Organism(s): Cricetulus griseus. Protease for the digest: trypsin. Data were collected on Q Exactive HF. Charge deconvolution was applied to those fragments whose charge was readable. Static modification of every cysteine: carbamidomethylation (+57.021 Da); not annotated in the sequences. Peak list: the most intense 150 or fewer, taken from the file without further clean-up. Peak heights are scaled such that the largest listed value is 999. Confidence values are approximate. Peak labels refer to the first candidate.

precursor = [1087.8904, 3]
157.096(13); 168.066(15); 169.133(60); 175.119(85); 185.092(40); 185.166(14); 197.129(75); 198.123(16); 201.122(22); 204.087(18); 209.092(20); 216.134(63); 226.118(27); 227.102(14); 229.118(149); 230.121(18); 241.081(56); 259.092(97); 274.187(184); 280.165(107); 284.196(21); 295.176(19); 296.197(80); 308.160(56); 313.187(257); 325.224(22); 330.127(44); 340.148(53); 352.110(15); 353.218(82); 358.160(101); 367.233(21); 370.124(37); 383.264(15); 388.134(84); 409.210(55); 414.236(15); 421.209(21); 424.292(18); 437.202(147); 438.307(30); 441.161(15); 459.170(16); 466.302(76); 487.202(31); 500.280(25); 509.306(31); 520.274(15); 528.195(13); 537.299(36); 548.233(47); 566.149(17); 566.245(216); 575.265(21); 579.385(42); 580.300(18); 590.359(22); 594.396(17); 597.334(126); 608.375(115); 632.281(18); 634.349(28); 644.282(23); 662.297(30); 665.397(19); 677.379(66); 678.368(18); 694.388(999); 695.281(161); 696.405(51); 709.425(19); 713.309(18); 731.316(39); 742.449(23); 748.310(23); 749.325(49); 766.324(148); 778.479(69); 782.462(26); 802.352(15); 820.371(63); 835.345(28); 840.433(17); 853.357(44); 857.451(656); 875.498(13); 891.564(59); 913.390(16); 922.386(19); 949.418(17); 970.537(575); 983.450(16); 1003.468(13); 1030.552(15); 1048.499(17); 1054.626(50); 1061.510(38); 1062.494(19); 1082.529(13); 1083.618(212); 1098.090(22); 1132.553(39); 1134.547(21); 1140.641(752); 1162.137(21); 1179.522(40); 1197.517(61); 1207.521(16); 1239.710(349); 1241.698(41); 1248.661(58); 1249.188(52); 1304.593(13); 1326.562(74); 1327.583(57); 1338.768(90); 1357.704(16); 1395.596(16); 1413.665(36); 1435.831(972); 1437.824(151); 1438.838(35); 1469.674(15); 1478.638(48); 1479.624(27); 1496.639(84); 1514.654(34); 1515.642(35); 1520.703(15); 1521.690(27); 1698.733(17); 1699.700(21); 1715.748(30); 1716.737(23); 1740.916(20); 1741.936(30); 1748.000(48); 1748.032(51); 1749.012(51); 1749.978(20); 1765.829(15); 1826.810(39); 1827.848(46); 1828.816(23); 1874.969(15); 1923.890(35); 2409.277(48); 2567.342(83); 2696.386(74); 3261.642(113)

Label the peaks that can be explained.
175.119 -> y1 +R | 274.187 -> y2 +V | 500.280 -> y4 +PE | 597.334 -> y5 +P | 694.388 -> y6 +P | 857.451 -> y7 +Y | 970.537 -> y8 +I | 1083.618 -> y9 +I | 1140.641 -> y10 +G | 1239.710 -> y11 +V | 1338.768 -> y12 +V | 1435.831 -> y13 +P | 782.462 -> y14²⁺ +K | 1748.000 -> y16 +PS | 2409.277 -> y22 | 1248.661 -> y23²⁺ +S | 2567.342 -> y24 +A | 2696.386 -> y25 +E | 209.092 -> b2 +[-17.0265]-QP | 308.160 -> b3 +V | 437.202 -> b4 +E | 566.245 -> b5 +E | 695.281 -> b6 +E | 766.324 -> b7 +A | 853.357 -> b8 +S | 1197.517 -> b11 +SKE | 1326.562 -> b12 +E | 1514.654 -> b14 +ST | 1698.733 -> b16 +PS | 1826.810 -> b17 +K | 1923.890 -> b18 +P | 1061.510 -> b20²⁺ +VV | 580.300 -> y5-NH3 | 840.433 -> y7-NH3 | 709.425 -> y13-H2O²⁺ | 548.233 -> b5-H2O | 748.310 -> b7-H2O | 835.345 -> b8-H2O | 922.386 -> b9-H2O | 1179.522 -> b11-H2O | 1395.596 -> b13-H2O | 1496.639 -> b14-H2O | 749.325 -> b14-NH3²⁺ | 1003.468 -> b19-NH3²⁺ | 280.165 -> a3 | 409.210 -> a4 | 3261.642 -> precursor | 157.096 -> internal VG | 169.133 -> internal PV-CO | 185.092 -> internal PS | 197.129 -> internal PV | 198.123 -> internal SK-H2O | 201.122 -> internal VE-CO | 216.134 -> internal SK | 227.102 -> internal PE | 229.118 -> internal VE | 241.081 -> internal EE-H2O | 259.092 -> internal EE | 284.196 -> internal GII | 295.176 -> internal PSK-H2O | 296.197 -> internal PVV | 313.187 -> internal PSK | 325.224 -> internal KPV | 330.127 -> internal EEA | 340.148 -> internal VEE-H2O | 353.218 -> internal PVVG | 358.160 -> internal VEE | 370.124 -> internal EEE-H2O | 383.264 -> internal VGII | 388.134 -> internal EEE | 414.236 -> internal TPSK | 421.209 -> internal PPPE | 424.292 -> internal KPVV | 459.170 -> internal EEEA | 466.302 -> internal PVVGI | 487.202 -> internal VEEE | 509.306 -> internal PSKPV | 520.274 -> internal PPPEV | 579.385 -> internal PVVGII | 608.375 -> internal PSKPVV | 230.121 -> internal VE iso1 | 1749.012 -> y16 iso1

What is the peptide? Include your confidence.
[-17.0265]-QPVEEEASSKEESTPSKPVVGIIYPPPEVR, probability 0.99

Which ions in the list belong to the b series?
b2, b3, b4, b5, b6, b7, b8, b11, b12, b14, b16, b17, b18 and b20.

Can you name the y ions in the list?
y1, y2, y4, y5, y6, y7, y8, y9, y10, y11, y12, y13, y14, y16, y22, y23, y24 and y25.

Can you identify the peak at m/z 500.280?
The signal at m/z 500.280 corresponds to y4, namely the last 4 residues (PEVR), charge 1+.

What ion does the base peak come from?
m/z: 694.388 | Ion: y6 | Description: the last 6 residues (PPPEVR), charge 1+